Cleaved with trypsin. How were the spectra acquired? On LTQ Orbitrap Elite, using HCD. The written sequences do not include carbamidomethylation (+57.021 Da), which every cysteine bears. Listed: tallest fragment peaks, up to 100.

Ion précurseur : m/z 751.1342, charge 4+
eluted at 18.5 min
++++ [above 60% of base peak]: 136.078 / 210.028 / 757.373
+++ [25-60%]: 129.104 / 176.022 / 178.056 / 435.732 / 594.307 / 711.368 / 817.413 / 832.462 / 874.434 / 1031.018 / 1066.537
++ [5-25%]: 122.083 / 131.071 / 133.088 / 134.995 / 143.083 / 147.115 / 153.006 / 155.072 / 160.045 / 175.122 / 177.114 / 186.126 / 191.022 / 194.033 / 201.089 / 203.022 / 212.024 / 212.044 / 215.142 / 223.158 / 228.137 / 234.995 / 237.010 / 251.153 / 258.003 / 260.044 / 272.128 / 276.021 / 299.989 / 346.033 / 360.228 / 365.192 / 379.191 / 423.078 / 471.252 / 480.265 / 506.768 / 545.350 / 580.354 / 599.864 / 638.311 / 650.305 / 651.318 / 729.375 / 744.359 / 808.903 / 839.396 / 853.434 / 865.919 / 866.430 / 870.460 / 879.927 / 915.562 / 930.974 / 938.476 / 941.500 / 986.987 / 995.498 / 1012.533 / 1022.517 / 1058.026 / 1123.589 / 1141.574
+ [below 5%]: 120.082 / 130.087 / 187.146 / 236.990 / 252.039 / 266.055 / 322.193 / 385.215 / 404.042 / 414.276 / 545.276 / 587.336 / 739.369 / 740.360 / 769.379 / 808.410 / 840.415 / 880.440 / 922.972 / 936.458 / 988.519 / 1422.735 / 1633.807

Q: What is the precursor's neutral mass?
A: From (m/z − 1.00728) × 4 we get 3000.508 Da.

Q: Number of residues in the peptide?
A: 27 amino acid residues.

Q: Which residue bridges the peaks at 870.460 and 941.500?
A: The residue mass of alanine (A) is 71.037, which matches the gap of 71.040.

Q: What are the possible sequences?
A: HLATGNYLAAELNPDYRDAQNEGKNVK
ID confidence: 0.90
Close rivals: none close

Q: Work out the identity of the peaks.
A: {"147.115": "y(1)", "360.228": "y(3)", "545.350": "y(5)", "711.368": "y(12) 2+", "1633.807": "y(14)", "817.413": "y(14) 2+", "545.276": "y(14) 3+", "874.434": "y(15) 2+", "930.974": "y(16) 2+", "995.498": "y(17) 2+", "1031.018": "y(18) 2+", "1066.537": "y(19) 2+", "251.153": "b(2)", "322.193": "b(3)", "480.265": "b(5)", "594.307": "b(6)", "757.373": "b(7)", "379.191": "b(7) 2+", "870.460": "b(8)", "435.732": "b(8) 2+", "941.500": "b(9)", "471.252": "b(9) 2+", "1012.533": "b(10)", "506.768": "b(10) 2+", "1141.574": "b(11)", "129.104": "y(1)-H2O", "130.087": "y(1)-NH3", "808.410": "y(14)-H2O 2+", "808.903": "y(14)-NH3 2+", "865.919": "y(15)-NH3 2+", "986.987": "y(17)-NH3 2+", "1058.026": "y(19)-NH3 2+", "739.369": "b(7)-H2O", "853.434": "b(8)-NH3", "223.158": "a(2)", "729.375": "a(7)", "143.083": "int(AA)", "186.126": "int(GK)", "201.089": "int(AE)", "228.137": "int(LN)", "272.128": "int(AAE)", "385.215": "int(LAAE)", "136.078": "imm Y"}

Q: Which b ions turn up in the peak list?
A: b2, b3, b5, b6, b7, b8, b9, b10 and b11.